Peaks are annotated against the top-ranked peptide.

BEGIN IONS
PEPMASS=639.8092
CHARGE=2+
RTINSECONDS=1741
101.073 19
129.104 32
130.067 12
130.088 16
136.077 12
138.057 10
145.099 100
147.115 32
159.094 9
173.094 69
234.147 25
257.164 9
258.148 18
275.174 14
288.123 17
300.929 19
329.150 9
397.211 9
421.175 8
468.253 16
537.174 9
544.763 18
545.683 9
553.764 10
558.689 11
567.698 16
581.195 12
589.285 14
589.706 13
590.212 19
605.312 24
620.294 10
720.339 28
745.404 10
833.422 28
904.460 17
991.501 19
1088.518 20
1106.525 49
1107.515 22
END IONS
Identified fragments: 147.12 is y1 | 234.15 is y2 | 397.21 is y3 | 468.25 is y4 | 605.31 is y5 | 720.34 is y6 | 833.42 is y7 | 904.46 is y8 | 991.50 is y9 | 1106.53 is y10 | 553.76 is y10++ | 589.29 is y11++ | 173.09 is b2 | 288.12 is b3 | 129.10 is y1-H2O | 130.09 is y1-NH3 | 1088.52 is y10-H2O | 544.76 is y10-H2O++ | 145.10 is a2 | 136.08 is Imm-Y
Matches:
1. TAS[+27.9949]SAIDHAYSK | probable
PTMs: formylation on S3; Error: +11.8 ppm; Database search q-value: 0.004; Residues the ladder does not order: none

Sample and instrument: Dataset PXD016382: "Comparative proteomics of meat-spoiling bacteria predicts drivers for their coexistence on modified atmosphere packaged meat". The sample: material: bacterial cells; medium: meat simulation medium; time: exponential growth phase. Proteins were digested with trypsin. Which instrument and fragmentation? Q Exactive HF-X and HCD.